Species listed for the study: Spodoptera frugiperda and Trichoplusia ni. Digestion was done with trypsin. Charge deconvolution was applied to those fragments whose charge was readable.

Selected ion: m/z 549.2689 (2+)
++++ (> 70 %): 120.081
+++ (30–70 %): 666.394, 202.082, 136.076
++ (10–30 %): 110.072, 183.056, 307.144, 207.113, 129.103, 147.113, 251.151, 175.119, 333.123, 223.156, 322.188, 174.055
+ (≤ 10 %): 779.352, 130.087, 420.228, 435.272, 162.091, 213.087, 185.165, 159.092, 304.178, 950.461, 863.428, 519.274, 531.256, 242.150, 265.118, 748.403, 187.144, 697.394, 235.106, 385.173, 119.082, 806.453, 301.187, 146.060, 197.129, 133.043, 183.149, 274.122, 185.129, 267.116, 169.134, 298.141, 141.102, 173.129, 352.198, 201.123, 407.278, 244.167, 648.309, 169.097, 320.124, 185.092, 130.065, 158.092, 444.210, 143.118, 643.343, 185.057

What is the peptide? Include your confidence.
FSDSLQIC(cam)K, probability 99%

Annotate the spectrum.
120.081 is imm F, 129.103 is y1-H2O, 130.087 is y1-NH3, 133.043 is imm C(cam), 147.113 is y1, 207.113 is a2, 235.106 is b2, 307.144 is y2, 420.228 is y3, 444.210 is int. DSLQ, 531.256 is y4-NH3, 748.403 is y6, 863.428 is y7, 950.461 is y8